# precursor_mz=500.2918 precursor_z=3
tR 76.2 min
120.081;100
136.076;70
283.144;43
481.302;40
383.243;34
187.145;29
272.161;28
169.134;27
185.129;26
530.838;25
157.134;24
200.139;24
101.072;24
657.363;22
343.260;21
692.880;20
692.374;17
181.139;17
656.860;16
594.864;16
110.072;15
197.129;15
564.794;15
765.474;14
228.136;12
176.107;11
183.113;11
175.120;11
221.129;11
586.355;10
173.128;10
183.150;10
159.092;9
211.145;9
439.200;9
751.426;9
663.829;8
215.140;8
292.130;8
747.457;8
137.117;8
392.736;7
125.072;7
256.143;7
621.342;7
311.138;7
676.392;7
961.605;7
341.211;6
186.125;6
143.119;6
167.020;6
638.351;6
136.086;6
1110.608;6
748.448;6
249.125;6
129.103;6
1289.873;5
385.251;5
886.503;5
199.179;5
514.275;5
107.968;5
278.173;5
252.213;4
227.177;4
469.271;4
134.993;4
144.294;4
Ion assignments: 181.139 = y1 +R(+6.02), 343.260 = y2 +R(+6.02), 278.173 = y4²⁺ +PD, 765.474 = y6 +PL, 383.243 = y6²⁺, 961.605 = y8 +PV, 481.302 = y8²⁺, 530.838 = y9²⁺ +V, 594.864 = y10²⁺ +Q, 676.392 = y11²⁺ +Y, 311.138 = b2 +FY, 439.200 = b3 +Q, 747.457 = y6-H2O, 748.448 = y6-NH3, 586.355 = y10-NH3²⁺, 283.144 = a2, 169.134 = VP-CO internal, 183.150 = PL-CO internal, 197.129 = VP internal, 200.139 = QV-CO internal, 211.145 = PL internal, 228.136 = QV internal, 292.130 = YQ internal, 101.072 = immonium Q, 120.081 = immonium F, 136.076 = immonium Y
Peptide: FYQVPVPLPDR(+6.02)R(+6.02), very high, 99%
Formula: C58[13C]12H107N19O17
Calculated monoisotopic mass: 1497.8495 Da
Cleavages seen: 8 of 11
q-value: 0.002
Protein: Small ribosomal subunit protein uS7m (MRPS7, Q9Y2R9)
Residues: 167-178
Species: Homo sapiens
Order not shown by the fragments: P5-V6, P7-L8, P9-D10

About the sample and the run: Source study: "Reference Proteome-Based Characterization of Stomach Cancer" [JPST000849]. Species sampled: Homo sapiens. The sample: strain: SNU-1; material: cells; health: stomach cancer; fraction: fraction 7. The proteins had been digested by trypsin. The fragmentation method was HCD, and the measurements were made on Q Exactive.